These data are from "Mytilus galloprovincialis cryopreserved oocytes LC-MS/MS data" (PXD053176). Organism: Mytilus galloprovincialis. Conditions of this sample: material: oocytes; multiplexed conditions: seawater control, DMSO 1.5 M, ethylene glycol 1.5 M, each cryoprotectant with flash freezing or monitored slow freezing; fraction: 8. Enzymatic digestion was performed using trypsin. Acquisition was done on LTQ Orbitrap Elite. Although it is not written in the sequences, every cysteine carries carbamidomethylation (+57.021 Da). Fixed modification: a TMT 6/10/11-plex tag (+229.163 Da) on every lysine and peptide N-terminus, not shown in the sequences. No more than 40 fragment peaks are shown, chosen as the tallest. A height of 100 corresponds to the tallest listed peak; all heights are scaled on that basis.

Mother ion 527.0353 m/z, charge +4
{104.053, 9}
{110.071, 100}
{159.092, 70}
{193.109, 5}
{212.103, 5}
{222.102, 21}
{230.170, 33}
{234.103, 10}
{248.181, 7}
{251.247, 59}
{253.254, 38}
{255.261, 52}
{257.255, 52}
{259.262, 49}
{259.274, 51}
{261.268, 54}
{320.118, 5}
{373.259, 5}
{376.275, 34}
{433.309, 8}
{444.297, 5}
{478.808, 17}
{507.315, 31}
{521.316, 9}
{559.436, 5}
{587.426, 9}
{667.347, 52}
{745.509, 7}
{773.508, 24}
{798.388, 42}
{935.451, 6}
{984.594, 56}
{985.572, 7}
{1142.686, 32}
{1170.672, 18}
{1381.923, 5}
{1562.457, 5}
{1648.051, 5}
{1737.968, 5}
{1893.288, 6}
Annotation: y1 = 376.28 | y2 = 507.32 | y3 = 667.35 | y4 = 798.39 | y5 = 935.45 | b1 = 587.43 | b2 = 773.51 | b4 = 984.59 | b5 = 1170.67 | a1 = 559.44 | a2 = 745.51 | a5 = 1142.69 | internal-PN = 212.10 | immonium M = 104.05 | immonium H = 110.07 | immonium W = 159.09 | cleaved tag = 230.17
Proposed sequence: KWPNWHMCMK
Certainty: 99%
Calculated mass: 2104.1141 Da | Mass error: -1.0 ppm | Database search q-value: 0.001 | Source protein: Uncharacterized protein (MGAL_10B015329, A0A8B6FEK6) | Organism: Mytilus galloprovincialis | Order not shown by the fragments: P3-N4